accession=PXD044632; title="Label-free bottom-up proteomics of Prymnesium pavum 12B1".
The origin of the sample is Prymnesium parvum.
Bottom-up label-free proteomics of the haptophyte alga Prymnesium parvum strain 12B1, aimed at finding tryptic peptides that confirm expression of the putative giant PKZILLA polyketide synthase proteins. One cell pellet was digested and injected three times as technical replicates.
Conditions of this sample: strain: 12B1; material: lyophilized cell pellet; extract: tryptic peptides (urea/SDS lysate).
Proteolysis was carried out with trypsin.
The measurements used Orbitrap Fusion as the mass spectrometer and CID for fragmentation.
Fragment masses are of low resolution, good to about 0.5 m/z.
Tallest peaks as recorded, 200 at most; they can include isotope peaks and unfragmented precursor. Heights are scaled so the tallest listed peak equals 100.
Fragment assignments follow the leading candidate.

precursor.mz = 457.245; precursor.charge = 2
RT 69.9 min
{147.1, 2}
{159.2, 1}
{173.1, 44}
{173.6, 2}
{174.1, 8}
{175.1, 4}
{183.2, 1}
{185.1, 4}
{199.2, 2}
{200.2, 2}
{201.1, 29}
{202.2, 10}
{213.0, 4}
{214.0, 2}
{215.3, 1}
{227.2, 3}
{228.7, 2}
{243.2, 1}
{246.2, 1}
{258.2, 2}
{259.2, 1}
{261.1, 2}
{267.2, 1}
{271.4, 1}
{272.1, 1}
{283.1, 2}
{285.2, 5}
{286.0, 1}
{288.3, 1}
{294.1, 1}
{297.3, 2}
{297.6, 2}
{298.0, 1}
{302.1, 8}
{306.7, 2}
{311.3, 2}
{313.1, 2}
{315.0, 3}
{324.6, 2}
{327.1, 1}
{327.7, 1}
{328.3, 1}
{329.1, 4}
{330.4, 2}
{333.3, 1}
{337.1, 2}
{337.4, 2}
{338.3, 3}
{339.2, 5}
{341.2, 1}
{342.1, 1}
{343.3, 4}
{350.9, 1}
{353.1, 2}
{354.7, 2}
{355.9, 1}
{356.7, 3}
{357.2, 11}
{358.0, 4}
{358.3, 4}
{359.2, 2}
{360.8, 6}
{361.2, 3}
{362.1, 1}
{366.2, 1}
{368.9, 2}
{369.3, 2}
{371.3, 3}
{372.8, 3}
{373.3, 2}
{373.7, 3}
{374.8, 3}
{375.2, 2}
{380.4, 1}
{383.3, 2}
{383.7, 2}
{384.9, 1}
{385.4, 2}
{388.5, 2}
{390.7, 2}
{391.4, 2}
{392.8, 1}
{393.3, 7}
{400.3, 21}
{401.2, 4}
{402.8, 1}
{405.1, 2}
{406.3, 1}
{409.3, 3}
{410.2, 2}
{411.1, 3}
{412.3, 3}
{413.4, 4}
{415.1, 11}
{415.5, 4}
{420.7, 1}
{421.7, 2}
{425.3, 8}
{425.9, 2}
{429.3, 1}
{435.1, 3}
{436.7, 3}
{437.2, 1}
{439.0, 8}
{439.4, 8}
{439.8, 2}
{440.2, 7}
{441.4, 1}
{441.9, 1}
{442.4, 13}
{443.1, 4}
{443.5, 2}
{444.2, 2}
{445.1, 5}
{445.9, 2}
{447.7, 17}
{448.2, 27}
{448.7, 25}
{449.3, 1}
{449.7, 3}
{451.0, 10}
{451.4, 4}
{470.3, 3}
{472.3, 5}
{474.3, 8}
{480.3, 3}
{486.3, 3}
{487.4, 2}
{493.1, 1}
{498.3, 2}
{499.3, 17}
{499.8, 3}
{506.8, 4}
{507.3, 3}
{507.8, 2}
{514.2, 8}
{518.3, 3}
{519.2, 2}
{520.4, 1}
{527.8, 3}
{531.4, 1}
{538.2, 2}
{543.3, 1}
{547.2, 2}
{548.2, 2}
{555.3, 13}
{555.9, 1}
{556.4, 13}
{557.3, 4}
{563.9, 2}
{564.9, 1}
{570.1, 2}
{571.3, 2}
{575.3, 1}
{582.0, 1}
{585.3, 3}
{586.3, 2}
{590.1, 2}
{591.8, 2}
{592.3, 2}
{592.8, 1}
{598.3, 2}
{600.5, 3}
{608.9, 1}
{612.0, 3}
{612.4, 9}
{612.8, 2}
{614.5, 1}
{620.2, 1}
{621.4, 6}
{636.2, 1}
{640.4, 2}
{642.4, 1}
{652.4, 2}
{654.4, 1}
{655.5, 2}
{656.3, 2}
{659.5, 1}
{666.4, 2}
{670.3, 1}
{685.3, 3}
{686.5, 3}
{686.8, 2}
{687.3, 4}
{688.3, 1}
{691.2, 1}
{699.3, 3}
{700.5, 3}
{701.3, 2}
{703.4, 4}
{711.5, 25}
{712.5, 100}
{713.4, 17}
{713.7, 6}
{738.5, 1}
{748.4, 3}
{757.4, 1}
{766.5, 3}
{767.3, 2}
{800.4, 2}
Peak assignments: 400.3 y4; 499.3 y5; 612.4 y6; 302.1 b2; 415.1 b3; 514.2 b4; 571.3 b5; 448.2 p-H2O++; 401.2 y4 iso1
Candidate peptides: {"WDIVGAPR": "very likely, 90%"}
Molecular formula: C42H64N12O11; Monoisotopic mass: 912.4818 Da; Bonds covered: 4 of 7; Protein match: Bacterial bifunctional deaminase-reductase C-terminal domain-containing protein (AB1Y20_010028, A0AB34K688); Taxon: Prymnesium parvum; Precursor neutral mass: 912.475 Da; Residues whose order the peaks leave open: W1-D2, A6-R8